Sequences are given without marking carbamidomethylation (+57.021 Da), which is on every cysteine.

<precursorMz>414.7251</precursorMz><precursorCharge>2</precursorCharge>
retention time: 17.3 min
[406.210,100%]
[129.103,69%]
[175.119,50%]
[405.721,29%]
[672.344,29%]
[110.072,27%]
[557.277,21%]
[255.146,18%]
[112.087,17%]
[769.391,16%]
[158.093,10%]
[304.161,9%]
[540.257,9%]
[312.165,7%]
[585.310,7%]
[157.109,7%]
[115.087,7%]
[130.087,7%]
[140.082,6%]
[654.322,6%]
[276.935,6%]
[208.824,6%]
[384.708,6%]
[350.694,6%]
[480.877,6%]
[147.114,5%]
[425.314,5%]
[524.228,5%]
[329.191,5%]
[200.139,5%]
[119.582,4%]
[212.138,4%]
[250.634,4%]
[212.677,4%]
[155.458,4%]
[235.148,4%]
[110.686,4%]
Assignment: RSQQGPR (98%)
Modified residues: none | Theoretical neutral mass: 827.4362 Da | Mass error: -0.7 ppm | Share of listed intensity explained: 60% | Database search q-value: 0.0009 | Order not shown by the fragments: none
Annotation: 112.09 = immonium R-NH3; 157.11 = y1-H2O; 158.09 = y1-NH3; 175.12 = y1; 250.63 = b4^2; 255.15 = y2-NH3; 312.17 = y3-NH3; 329.19 = y3; 405.72 = precursor-H2O^2; 406.21 = precursor-NH3^2; 540.26 = b5-NH3; 557.28 = b5; 585.31 = y5; 654.32 = b6; 672.34 = y6

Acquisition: Taxon: Homo sapiens. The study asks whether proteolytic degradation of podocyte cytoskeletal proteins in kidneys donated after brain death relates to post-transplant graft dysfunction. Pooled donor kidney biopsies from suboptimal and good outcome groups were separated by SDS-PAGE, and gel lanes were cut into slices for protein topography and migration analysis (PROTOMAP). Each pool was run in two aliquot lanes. Sample conditions: run type: fraction series; material: kidney cortex biopsy, pooled; fraction: gel slice 05. The digesting enzyme was trypsin. Tandem mass spectra were obtained on Q Exactive HF.